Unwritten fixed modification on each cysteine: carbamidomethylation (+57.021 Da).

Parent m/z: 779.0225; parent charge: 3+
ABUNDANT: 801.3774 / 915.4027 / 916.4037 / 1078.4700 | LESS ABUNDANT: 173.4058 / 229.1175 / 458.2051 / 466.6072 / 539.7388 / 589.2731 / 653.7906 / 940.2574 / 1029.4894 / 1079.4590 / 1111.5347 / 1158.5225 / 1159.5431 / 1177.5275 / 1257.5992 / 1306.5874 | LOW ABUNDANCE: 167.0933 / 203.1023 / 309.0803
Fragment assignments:
- y7, 801.38
- y8, 916.40
- y9, 1029.49
- y10, 1158.52
- y11, 1257.60
- b9, 915.40
- b9 2+, 458.21
- b10, 1078.47
- b10 2+, 539.74
- b11, 1177.53
- b11 2+, 589.27
- b12, 1306.59
- b12 2+, 653.79
- b11-H2O, 1159.54
- int(VE), 229.12
Shortlist: {"RM(ox)PGAADEAYVEIDPDN(deam)GEIR": 0.45, "RMP(ox)GAADEAYVEIDPDN(deam)GEIR": 0.40}
Localization is not certain.
Source protein: Transcription termination/antitermination protein NusA (nusA, A0A0D8FWS4); Taxon: Ferrimicrobium acidiphilum; Precursor neutral mass: 2334.046 Da

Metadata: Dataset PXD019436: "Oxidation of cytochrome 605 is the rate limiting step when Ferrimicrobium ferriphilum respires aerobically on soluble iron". The specimen is from Ferrimicrobium acidiphilum DSM 19497. Recorded for this sample: strain: DSM 19497; material: cells. The sample was digested using trypsin. Acquired on Orbitrap Fusion with HCD.